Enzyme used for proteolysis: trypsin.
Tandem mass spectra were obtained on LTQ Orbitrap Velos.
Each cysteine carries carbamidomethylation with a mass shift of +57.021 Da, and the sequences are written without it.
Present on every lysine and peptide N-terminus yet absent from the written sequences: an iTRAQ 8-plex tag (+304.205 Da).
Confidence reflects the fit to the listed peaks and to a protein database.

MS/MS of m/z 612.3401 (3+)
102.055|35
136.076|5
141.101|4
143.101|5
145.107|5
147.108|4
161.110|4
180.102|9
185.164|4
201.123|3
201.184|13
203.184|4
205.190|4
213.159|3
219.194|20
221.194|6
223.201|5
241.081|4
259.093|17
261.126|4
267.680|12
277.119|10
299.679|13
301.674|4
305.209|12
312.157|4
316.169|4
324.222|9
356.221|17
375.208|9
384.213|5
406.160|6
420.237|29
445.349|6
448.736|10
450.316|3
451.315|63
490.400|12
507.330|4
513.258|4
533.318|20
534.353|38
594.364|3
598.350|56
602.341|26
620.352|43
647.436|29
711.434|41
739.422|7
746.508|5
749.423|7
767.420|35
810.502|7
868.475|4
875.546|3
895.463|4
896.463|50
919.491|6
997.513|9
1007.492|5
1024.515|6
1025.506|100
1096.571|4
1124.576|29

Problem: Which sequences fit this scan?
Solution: DLSFQ(deam)EVLM(ox)K
Confidence: 0.99

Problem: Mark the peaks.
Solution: 102.055 is Imm-E | 185.164 is internal VL-CO | 201.123 is internal LS | 213.159 is internal VL | 241.081 is internal Q(deam)E-H2O | 259.093 is internal Q(deam)E | 261.126 is internal LM(ox) | 267.680 is y2-CH4SO^2+ | 277.119 is internal FQ(deam) | 299.679 is y2^2+ | 305.209 is tag ion | 324.222 is y3-CH4SO^2+ | 356.221 is y3^2+ | 406.160 is internal FQ(deam)E | 420.237 is b1 | 451.315 is y1 | 533.318 is b2 | 534.353 is y2-CH4SO | 598.350 is y2 | 602.341 is b3-H2O | 620.352 is b3 | 647.436 is y3-CH4SO | 711.434 is y3 | 739.422 is a4 | 746.508 is y4-CH4SO | 767.420 is b4 | 810.502 is y4 | 875.546 is y5-CH4SO | 896.463 is b5 | 997.513 is a6 | 1007.492 is b6-H2O | 1025.506 is b6 | 1096.571 is a7 | 1124.576 is b7

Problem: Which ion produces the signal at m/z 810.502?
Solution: m/z 810.502, ion y4, the last 4 residues (VLMK), charge 1+.

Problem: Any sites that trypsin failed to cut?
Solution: The peptide contains none.